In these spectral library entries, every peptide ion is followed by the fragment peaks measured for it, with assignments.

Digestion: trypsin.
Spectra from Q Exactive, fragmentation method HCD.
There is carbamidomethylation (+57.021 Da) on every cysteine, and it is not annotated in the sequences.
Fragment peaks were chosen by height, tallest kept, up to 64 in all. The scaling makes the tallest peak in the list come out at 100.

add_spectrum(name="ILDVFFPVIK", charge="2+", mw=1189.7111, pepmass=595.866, peaks=[(84.045, 3), (84.081, 5, "imm(K-NH3)"), (86.097, 100, "imm(L/I)"), (87.056, 1), (88.040, 2, "imm(D)"), (92.138, 1), (101.071, 2), (102.055, 3), (110.071, 2), (120.081, 13, "imm(F)"), (129.102, 7, "y1-H2O"), (130.065, 1), (130.086, 3, "y1-NH3"), (136.076, 6), (143.118, 3), (147.113, 5, "y1"), (159.091, 1), (169.133, 5, "internal PV-CO"), (171.113, 2), (173.128, 1), (175.119, 3), (183.113, 1), (183.149, 3), (185.165, 2, "internal VI-CO"), (187.108, 5, "internal DV-CO"), (187.144, 2), (197.128, 9, "internal PV"), (199.107, 2), (199.180, 33, "a2"), (201.123, 3, "internal LD-CO"), (211.144, 2), (213.087, 1), (213.160, 2, "internal VI"), (215.102, 3, "internal DV"), (215.139, 1), (217.082, 1), (227.175, 9, "b2"), (229.118, 3, "internal LD"), (245.127, 1, "internal FP"), (260.197, 6, "y2"), (262.151, 1), (267.148, 1, "internal FF-CO"), (295.144, 1, "internal FF"), (310.212, 4, "internal PVI"), (317.149, 1), (328.186, 1, "internal LDV"), (342.202, 9, "b3"), (344.196, 3, "internal FPV"), (362.171, 5, "internal DVF"), (375.235, 2), (454.277, 1), (456.318, 21, "y4"), (474.303, 3), (491.265, 1, "internal VFFP"), (509.240, 2, "internal DVFF"), (545.341, 4), (579.337, 2), (603.386, 5, "y5"), (646.388, 4), (750.455, 6, "y6"), (849.522, 2, "y7"), (964.550, 10, "y8"), (1011.535, 3), (1077.634, 2, "y9")])
Assignment confidence: 99%

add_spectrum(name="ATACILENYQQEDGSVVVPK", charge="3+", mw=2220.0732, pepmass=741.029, peaks=[(155.081, 12, "b2-H2O"), (173.092, 10, "b2"), (181.097, 5), (199.180, 30), (214.118, 6), (226.082, 5), (226.118, 16, "b3-H2O"), (226.154, 14, "y2-H2O"), (227.175, 29), (232.075, 10), (240.097, 8), (243.134, 6), (244.092, 11), (244.165, 100, "y2"), (246.126, 9), (250.118, 8), (258.108, 5), (261.155, 9), (274.121, 8), (278.113, 5), (292.129, 9), (313.150, 14), (333.122, 5, "internal TAC"), (341.145, 5), (343.161, 12), (343.198, 6, "internal GSVV"), (343.233, 24, "y3"), (345.158, 12, "internal ACI"), (357.176, 8, "internal LEN"), (359.156, 6, "internal DGSV"), (373.219, 16), (389.146, 5), (404.159, 14, "b4"), (406.171, 5, "internal NYQ"), (408.223, 7), (426.234, 8), (442.301, 9, "y4"), (456.244, 5, "y9-H2O^2"), (458.221, 9), (489.247, 5, "a5"), (499.233, 8, "b5-H2O"), (502.261, 12), (517.242, 13, "b5"), (569.257, 6), (581.219, 7), (587.265, 5), (612.317, 6, "b6-H2O"), (615.345, 9), (630.330, 7, "b6"), (685.423, 12, "y7"), (686.381, 16), (759.371, 6, "b7"), (800.449, 18, "y8"), (815.424, 34), (856.385, 5, "b8-NH3"), (873.412, 9, "b8"), (914.492, 28), (929.492, 17, "y9"), (1036.473, 5, "b9"), (1040.526, 7, "y10-NH3"), (1043.537, 13), (1057.551, 13, "y10"), (1157.578, 38), (1256.646, 32)])
Assignment confidence: 99%

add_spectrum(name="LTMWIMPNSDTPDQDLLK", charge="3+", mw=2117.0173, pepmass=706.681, peaks=[(147.113, 18, "y1"), (159.091, 32, "imm(W)"), (167.081, 8), (169.133, 7), (184.108, 6, "internal PN-CO"), (187.144, 19, "y3^2"), (197.128, 18, "b2-H2O"), (205.100, 6), (212.103, 40, "internal PN"), (213.087, 10, "internal PD"), (215.139, 20, "b2"), (217.137, 5), (244.092, 5, "internal DQ"), (255.149, 6), (260.196, 13, "y2"), (272.175, 22), (290.131, 22, "internal MW-CO"), (299.134, 16, "internal PNS"), (300.170, 19, "y5-NH3^2"), (318.126, 42, "internal MW"), (328.168, 30, "b3-H2O"), (341.145, 14, "internal PDQ"), (343.143, 6, "internal MPN"), (346.178, 11, "b3"), (359.119, 8, "internal DQD"), (373.280, 15, "y3"), (396.150, 10), (397.133, 14), (414.161, 40, "internal PNSD"), (414.726, 45, "y7^2"), (419.174, 19, "internal TMW"), (431.210, 24, "internal MWI"), (456.172, 28, "internal PDQD"), (465.250, 6, "y8^2"), (471.219, 6), (488.307, 10, "y4"), (497.197, 6), (504.263, 15, "a4"), (514.247, 10, "b4-H2O"), (515.210, 14, "internal PNSDT"), (532.258, 29, "b4"), (541.261, 10), (545.202, 13), (569.256, 19, "internal PDQDL"), (599.338, 8, "y5-NH3"), (616.366, 21, "y5"), (627.331, 8, "b5-H2O"), (645.342, 14, "b5"), (654.353, 6), (662.822, 18, "y12-H2O^2"), (671.826, 14, "y12^2"), (682.337, 8, "internal PDQDLL"), (728.342, 6, "y13-H2O^2"), (731.392, 19, "y6"), (737.346, 5, "y13^2"), (776.381, 8, "b6"), (828.444, 100, "y7"), (929.492, 21, "y8"), (1044.520, 10, "y9"), (1131.551, 13, "y10"), (1245.594, 9, "y11"), (1324.639, 8, "y12-H2O"), (1325.633, 8, "y12-H2O 13C"), (1342.648, 11, "y12")])
Assignment confidence: 99%

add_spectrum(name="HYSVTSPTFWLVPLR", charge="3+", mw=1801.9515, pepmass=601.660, peaks=[(129.102, 19), (130.065, 21), (132.081, 10), (136.076, 14, "imm(Y)"), (143.118, 8), (147.113, 10), (159.092, 100, "imm(W)"), (165.102, 14), (170.060, 8), (171.113, 13), (173.128, 13, "internal VT-CO"), (175.119, 35, "y1"), (181.097, 12), (183.149, 13, "internal PL-CO"), (201.123, 14, "internal VT"), (211.144, 11, "internal PL"), (233.165, 55), (261.160, 13), (272.176, 11, "internal WL-CO"), (273.134, 15, "a2"), (276.134, 20), (285.671, 9), (300.170, 14, "internal WL"), (301.130, 35, "b2"), (327.202, 8), (333.192, 18), (334.155, 11, "internal FW"), (360.199, 8), (368.229, 27, "y3-NH3"), (385.256, 65, "y3"), (388.161, 8, "b3"), (405.176, 12), (446.276, 8), (469.220, 9, "b4-H2O"), (484.324, 84, "y4"), (487.231, 8, "b4"), (487.740, 8), (570.267, 17, "b5-H2O"), (570.336, 39), (588.277, 8, "b5"), (597.408, 99, "y5"), (639.289, 13), (641.304, 13), (657.299, 23, "b6-H2O"), (664.382, 9), (675.309, 23, "b6"), (690.820, 8), (726.426, 9), (735.419, 13), (740.371, 8), (772.867, 8), (783.487, 61, "y6"), (806.456, 19), (846.419, 9), (855.399, 29, "b8-H2O"), (873.409, 15, "b8"), (880.431, 15), (898.440, 8), (930.556, 20, "y7"), (993.489, 18), (1002.468, 10, "b9-H2O"), (1020.479, 24, "b9"), (1140.557, 13), (1269.599, 16)])
Assignment confidence: 99%

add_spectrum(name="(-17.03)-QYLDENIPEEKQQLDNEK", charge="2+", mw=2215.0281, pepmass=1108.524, peaks=[(185.056, 2), (200.139, 4), (217.082, 3, "internal DE-CO"), (226.082, 4, "internal EN-H2O"), (227.103, 4, "internal PE"), (229.118, 13, "internal LD"), (240.134, 4), (244.093, 8, "internal EN"), (245.077, 34, "internal DE"), (258.145, 5, "y2-H2O"), (276.155, 4, "y2"), (314.098, 8), (331.125, 3), (340.150, 2, "internal LDE-H2O"), (341.109, 10, "internal DEN-H2O"), (356.145, 7, "internal PEE"), (358.161, 11, "internal LDE"), (359.120, 29, "internal DEN"), (360.191, 4, "a3"), (373.172, 3, "y3-NH3"), (388.186, 19, "b3"), (390.198, 13, "y3"), (409.172, 3), (427.182, 3), (454.193, 5), (457.208, 7), (472.204, 12, "internal LDEN"), (475.219, 3, "a4"), (484.240, 7, "internal PEEK"), (503.214, 32, "b4"), (505.225, 10, "y4"), (594.288, 3), (612.299, 4, "internal PEEKQ"), (614.246, 3, "b5-H2O"), (618.309, 8, "y5"), (632.256, 15, "b5"), (670.822, 2, "y11-NH3^2"), (679.333, 14, "y11^2"), (683.267, 3), (701.277, 5), (728.288, 3, "b6-H2O"), (729.344, 3, "y6-NH3"), (735.874, 3, "y12^2"), (740.357, 6, "internal PEEKQQ"), (746.298, 10, "b6"), (746.367, 6, "y6"), (853.441, 8), (856.416, 3, "b14^2"), (857.408, 8), (859.383, 22, "b7"), (874.426, 7, "y7"), (968.467, 9), (1002.522, 8, "y8"), (1082.512, 3), (1100.015, 3, "parent-NH3^2"), (1131.563, 6, "y9"), (1211.554, 8), (1260.607, 3, "y10"), (1322.628, 3), (1339.649, 8, "y11-H2O"), (1340.640, 16, "y11-NH3"), (1357.660, 100, "y11"), (1470.749, 5, "y12"), (1584.786, 3, "y13")])
Assignment confidence: 99%